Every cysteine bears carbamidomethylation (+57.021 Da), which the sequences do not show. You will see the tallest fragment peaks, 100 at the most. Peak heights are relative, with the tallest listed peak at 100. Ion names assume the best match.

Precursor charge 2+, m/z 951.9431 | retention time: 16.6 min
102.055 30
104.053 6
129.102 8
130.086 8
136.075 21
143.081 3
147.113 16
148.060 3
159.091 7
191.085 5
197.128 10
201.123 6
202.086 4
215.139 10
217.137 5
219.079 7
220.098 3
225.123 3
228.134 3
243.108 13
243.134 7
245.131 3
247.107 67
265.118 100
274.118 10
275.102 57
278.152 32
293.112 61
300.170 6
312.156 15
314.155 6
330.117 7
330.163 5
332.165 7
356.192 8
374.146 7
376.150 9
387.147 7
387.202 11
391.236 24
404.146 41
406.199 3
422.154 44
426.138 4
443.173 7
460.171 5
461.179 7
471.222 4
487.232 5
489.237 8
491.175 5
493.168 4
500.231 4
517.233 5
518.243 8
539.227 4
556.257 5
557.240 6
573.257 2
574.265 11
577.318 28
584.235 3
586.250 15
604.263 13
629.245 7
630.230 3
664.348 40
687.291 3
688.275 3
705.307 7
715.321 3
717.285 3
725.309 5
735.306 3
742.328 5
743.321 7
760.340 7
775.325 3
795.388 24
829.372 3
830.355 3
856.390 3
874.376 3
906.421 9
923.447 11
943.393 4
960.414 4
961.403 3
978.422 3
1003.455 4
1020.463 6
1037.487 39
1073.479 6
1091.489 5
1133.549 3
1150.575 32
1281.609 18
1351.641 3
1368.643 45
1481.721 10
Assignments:
ion	m/z
a1	102.055
imm M	104.053
y1-H2O	129.102
y1-NH3	130.086
imm Y	136.075
y1	147.113
imm W	159.091
SM-CO internal	191.085
IS internal	201.123
EI-CO internal	215.139
ML-CO internal	217.137
SM internal	219.079
EI-H2O internal	225.123
LN internal	228.134
NQ internal	243.108
EI internal	243.134
ML internal	245.131
a2	265.118
SW internal	274.118
b2-H2O	275.102
y2	278.152
b2	293.112
WL internal	300.170
EIS-H2O internal	312.156
ISM-H2O internal	314.155
EIS internal	330.163
ISM internal	332.165
LNQ internal	356.192
NQM internal	374.146
SWL internal	387.202
y3	391.236
b3-H2O	404.146
YEI internal	406.199
b3	422.154
NQMS internal	461.179
MLNQ internal	487.232
b4-H2O	517.233
MSWL internal	518.243
y4	577.318
b5-H2O	604.263
y5	664.348
b6-H2O	735.306
y6	795.388
y7-NH3	906.421
y7	923.447
y8-NH3	1020.463
y8	1037.487
y9-NH3	1133.549
y9	1150.575
y10	1281.609
y11	1368.643
y12	1481.721
First choice: EYEISMLNQMSWLMK, 0.99
Mods: none
Chemical formula: C84H131N19O25S3
Monoisotopic mass: 1901.8726 Da
Matched intensity: 75%
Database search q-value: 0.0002
Precursor neutral mass: 1901.872 Da
Stretches of unproven order: E1-Y2

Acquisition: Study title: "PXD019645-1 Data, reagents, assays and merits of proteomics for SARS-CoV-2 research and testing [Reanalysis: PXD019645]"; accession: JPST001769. The digestion used trypsin. Instrument = Orbitrap Fusion Lumos.